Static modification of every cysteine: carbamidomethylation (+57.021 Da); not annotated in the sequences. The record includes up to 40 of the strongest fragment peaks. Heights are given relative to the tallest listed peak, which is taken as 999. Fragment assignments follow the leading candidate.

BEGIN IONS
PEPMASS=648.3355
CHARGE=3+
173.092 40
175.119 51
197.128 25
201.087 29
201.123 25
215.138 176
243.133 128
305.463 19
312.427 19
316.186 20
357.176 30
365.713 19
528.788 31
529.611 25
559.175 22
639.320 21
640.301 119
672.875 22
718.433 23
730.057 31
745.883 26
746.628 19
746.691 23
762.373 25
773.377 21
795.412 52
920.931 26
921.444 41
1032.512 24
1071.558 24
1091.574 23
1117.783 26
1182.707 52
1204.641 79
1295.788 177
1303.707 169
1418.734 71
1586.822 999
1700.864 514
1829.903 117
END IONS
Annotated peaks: y1+ +R 175.12; y11+ 1204.64; y12+ +V 1303.71; y13+ +D 1418.73; y15+ +PA 1586.82; y15+++ 529.61; y16+ +N 1700.86; y17+ +E 1829.90; b2+ +IE 243.13; b3+ +N 357.18; a2+ 215.14; IS internal 201.12
Sequence: IENPADVSVISSRNTGQR, high, 90%
Modified residues: none | Formula: C79H135N27O30 | Explained intensity: 70% | Backbone bonds with an ion: 7 of 17 | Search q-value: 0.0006 | Protein match: Small ribosomal subunit protein uS2 (Rpsa, P14206) | Location: 68-85 | Taxon: Mus musculus | Peptide ends: one end was not made by the enzyme | Stretches of unproven order: P4-A5, S8-Q17

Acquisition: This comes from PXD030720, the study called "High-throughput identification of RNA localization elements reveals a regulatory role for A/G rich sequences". This one is from Mus musculus. The proteins underwent trypsin digestion. Spectrometer: Q Exactive HF. Fragment m/z values are singly charged equivalents where a charge could be assigned, and as recorded otherwise.